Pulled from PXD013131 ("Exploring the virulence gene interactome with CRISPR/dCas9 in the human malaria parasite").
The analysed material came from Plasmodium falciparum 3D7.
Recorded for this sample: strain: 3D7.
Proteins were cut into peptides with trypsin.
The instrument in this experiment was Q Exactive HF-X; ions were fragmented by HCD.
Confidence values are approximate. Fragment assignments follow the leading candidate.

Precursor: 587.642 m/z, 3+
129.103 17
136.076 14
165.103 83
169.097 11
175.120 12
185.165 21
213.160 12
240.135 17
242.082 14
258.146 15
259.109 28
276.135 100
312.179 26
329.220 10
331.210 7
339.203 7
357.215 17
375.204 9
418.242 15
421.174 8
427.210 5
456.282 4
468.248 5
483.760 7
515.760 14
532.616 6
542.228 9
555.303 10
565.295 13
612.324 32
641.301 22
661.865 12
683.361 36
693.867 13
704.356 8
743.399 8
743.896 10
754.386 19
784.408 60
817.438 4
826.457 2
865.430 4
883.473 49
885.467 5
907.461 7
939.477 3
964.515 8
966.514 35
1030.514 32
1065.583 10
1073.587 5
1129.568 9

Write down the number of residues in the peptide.
The peptide has 17 residues.

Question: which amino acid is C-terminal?
Arginine, i.e. R.

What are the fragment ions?
ion	m/z
y1	175.120
y3	331.210
y4	418.242
y5	555.303
y6	612.324
y7	683.361
y8	784.408
y9	883.473
y10	1030.514
y10^2+	515.760
y11^2+	565.295
y14^2+	693.867
y15^2+	743.399
b2	276.135
b3	375.204
y10-CH4SO	966.514
y10-CH4SO^2+	483.760
y11-CH4SO	1065.583
y14-CH4SO^2+	661.865
b2-NH3	259.109
int. LV-CO	185.165
int. LV	213.160
int. GSL-H2O	240.135
int. GSL	258.146
int. VGSL	357.215
y15^2+ isotope	743.896

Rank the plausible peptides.
FQVGSLVM(ox)VTAGHSVGR
Probability: 0.99
Next best: none

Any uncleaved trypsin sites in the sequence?
None were missed.